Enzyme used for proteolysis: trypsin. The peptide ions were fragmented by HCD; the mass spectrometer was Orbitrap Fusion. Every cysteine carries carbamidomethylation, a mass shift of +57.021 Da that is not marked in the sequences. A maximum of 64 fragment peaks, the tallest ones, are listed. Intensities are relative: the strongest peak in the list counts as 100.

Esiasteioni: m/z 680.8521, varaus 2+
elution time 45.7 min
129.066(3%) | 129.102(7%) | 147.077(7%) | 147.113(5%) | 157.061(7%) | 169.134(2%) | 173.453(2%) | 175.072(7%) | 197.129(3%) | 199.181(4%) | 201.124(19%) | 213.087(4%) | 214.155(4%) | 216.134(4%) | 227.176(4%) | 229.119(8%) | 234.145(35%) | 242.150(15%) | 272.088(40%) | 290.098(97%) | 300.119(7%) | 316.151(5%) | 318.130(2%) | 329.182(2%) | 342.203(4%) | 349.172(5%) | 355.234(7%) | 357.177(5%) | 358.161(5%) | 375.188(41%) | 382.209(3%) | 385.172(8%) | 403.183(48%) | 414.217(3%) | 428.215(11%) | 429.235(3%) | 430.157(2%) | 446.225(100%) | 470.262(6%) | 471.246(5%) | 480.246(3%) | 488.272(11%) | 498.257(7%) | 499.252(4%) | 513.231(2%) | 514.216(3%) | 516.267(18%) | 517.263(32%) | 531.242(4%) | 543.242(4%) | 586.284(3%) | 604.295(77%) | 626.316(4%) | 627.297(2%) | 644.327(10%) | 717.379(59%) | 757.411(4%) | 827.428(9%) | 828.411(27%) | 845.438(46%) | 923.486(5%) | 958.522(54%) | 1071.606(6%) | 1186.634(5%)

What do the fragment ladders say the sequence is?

From precursor m/z 680.8521 and charge 2+, the neutral mass comes to 1359.690 Da.

Reading the y ions from the C-terminus, with water plus a proton (19.018) as the start:
y1 147.113: +128.095 = K
y2 234.145: +87.032 = S
y3 349.172: +115.027 = D
y4 446.225: +97.053 = P
y5 517.263: +71.038 = A
y6 604.295: +87.032 = S
y7 717.379: +113.084 = L/I
y8 845.438: +128.059 = Q
y9 958.522: +113.084 = L/I
y10 1071.606: +113.084 = L/I
y11 1186.634: +115.028 = D
From the final y ion to the whole peptide (MH+): 174.06 = possibly S + S

b-ion series, N-terminus onward, starting at 1.007 (a proton):
b2 175.072: +174.065 = possibly S + S
b3 290.098: +115.026 = D
b4 403.183: +113.085 = L/I
b5 516.267: +113.084 = L/I
b6 644.327: +128.060 = Q
b7 757.411: +113.084 = L/I

Combined: [gap 174.065]DLLQLSAPDSK. These steps give only the mass of each gap. I and L are not distinguished.

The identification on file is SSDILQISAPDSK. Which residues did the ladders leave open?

174.065 Da is SS, whose residues add up to 174.064.
Calculated mass 1359.688 Da; observed 1359.690 Da.

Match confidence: 99%
What each peak is: y1-H2O (129.102), a2 (147.077), y1 (147.113), b2-H2O (157.061), b2 (175.072), int IL-CO (199.181), int IS (201.124), int PD (213.087), int LQ-CO (214.155), y2-H2O (216.134), int IL (227.176), int DI (229.119), y2 (234.145), int LQ (242.150), b3-H2O (272.088), b3 (290.098), int PDS (300.119), int SDI (316.151), int QIS (329.182), int DIL (342.203), y3 (349.172), int ILQ (355.234), a4 (375.188), b4-H2O (385.172), b4 (403.183), y8-H2O²⁺ (414.217), y4-H2O (428.215), int SDIL (429.235), y4 (446.225), int DILQ (470.262), a5 (488.272), b5-H2O (498.257), y5-H2O (499.252), b5 (516.267), y5 (517.263), y6-H2O (586.284), y6 (604.295), b6-H2O (626.316), b6-NH3 (627.297), b6 (644.327), y7 (717.379), b7 (757.411), y8-NH3 (828.411), y8 (845.438), y9 (958.522), y10 (1071.606), y11 (1186.634)